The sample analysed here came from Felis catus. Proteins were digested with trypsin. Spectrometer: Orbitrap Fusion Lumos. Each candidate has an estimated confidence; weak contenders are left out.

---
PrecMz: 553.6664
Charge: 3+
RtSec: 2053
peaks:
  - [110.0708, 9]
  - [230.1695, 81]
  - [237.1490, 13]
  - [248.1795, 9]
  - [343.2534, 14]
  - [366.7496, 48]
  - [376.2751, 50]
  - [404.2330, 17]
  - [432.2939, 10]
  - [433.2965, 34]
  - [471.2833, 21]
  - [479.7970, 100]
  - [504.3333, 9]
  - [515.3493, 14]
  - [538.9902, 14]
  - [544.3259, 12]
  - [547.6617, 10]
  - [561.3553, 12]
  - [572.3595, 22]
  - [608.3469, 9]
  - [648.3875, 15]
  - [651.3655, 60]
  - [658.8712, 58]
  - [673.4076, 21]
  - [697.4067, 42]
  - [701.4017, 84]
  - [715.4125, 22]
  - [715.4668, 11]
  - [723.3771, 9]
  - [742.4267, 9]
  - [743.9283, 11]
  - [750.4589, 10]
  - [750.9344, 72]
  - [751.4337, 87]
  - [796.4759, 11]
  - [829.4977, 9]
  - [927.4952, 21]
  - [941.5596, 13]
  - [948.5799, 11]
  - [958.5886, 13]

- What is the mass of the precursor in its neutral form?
  1657.977 Da [(m/z − 1.00728) × 3].

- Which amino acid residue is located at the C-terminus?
  K, lysine.

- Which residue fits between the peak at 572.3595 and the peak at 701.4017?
  Subtraction gives 129.0422, which matches the residue mass of glutamate (E) (129.0426).

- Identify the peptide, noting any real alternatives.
  (tmt)-LTQEPESIRK(tmt)
How sure: 99%

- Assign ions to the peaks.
  230.1695 whole tag, 343.2534 b1, 366.7496 y4++, 376.2751 y1, 471.2833 y6-NH3++, 479.7970 y6++, 515.3493 y2-NH3, 547.6617 prec-H2O+++, 572.3595 b3, 608.3469 y8++, 658.8712 y9++, 673.4076 a4, 701.4017 b4, 715.4668 y4-NH3, 927.4952 b6, 941.5596 y6-NH3, 958.5886 y6

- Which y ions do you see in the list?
  y1, y4, y6, y8 and y9.

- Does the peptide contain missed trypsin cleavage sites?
  1 missed: after R9.